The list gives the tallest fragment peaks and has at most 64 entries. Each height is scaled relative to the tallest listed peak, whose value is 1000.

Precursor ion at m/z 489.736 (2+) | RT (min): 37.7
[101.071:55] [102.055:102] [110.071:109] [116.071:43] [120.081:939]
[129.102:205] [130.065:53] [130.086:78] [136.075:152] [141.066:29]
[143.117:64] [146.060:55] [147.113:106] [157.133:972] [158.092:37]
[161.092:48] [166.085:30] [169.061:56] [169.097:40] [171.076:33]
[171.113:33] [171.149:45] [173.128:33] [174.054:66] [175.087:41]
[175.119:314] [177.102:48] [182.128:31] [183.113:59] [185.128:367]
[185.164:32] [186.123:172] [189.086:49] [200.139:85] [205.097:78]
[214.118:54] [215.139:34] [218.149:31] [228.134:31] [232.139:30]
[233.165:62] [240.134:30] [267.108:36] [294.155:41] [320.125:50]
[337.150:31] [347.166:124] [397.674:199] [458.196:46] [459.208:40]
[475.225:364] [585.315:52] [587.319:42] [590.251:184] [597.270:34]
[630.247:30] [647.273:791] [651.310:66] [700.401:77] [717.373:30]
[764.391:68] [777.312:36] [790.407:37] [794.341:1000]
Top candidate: ALFGDQGDR - 0.99
Elemental formula: C41H63N13O15
Backbone bonds with an ion: 6 of 8
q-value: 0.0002
Source protein: NAD(P)-binding domain-containing protein (Mp_1g09850, A0AAF6ANF0)
Stretches of unproven order: A1-L2, G7-D8
Marked peaks:
- y7, 794.341
- a2, 157.133
- immonium F, 120.081
- y6, 647.273
- b2, 185.128
- y4, 475.225
- y1, 175.119
- y7(2+), 397.674
- y5, 590.251
- y3, 347.166
- int FG, 205.097
- immonium Q, 101.071
- int FGD, 320.125
- int FG-28, 177.102
- y4-17, 458.196
- y1-17, 158.092
- y7-17, 777.312
- y6-17, 630.247

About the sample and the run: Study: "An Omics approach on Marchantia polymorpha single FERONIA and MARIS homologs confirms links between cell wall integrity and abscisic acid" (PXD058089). Organism: Marchantia polymorpha. For digestion, trypsin was used. Recorded with HCD fragmentation (instrument: Q Exactive Plus).